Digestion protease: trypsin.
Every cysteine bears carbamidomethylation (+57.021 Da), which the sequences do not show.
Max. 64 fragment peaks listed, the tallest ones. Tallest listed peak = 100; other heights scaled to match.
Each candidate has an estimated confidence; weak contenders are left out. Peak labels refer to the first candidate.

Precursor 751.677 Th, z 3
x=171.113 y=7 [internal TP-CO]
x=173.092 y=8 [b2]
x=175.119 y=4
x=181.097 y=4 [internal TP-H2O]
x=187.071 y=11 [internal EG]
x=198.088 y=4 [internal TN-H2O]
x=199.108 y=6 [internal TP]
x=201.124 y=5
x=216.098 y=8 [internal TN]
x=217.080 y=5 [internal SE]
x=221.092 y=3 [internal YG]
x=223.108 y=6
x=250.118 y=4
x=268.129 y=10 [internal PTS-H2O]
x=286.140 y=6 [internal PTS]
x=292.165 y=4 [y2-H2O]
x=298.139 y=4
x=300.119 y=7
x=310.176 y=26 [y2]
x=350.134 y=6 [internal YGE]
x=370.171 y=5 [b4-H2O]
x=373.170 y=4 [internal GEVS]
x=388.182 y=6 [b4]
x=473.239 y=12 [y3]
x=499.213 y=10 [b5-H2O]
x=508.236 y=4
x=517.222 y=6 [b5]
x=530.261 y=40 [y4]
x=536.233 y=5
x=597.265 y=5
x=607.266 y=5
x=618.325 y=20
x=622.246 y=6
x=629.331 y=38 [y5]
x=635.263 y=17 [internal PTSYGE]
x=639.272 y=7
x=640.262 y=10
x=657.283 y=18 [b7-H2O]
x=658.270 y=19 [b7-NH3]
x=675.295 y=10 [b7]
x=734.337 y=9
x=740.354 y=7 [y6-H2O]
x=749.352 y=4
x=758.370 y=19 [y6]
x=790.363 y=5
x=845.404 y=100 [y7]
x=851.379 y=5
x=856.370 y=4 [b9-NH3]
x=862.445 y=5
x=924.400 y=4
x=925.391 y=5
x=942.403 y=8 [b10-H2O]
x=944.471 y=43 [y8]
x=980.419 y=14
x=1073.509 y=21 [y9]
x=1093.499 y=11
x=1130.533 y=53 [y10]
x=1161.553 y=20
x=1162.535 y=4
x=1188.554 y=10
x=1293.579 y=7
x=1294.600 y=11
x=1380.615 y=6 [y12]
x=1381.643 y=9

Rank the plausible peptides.
1) ATNTEGTPTSYGEVSEVGYYK - 99%

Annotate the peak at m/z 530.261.
The ion y4 accounts for m/z 530.261: the last 4 residues (GYYK), charge 1+.

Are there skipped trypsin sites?
Zero.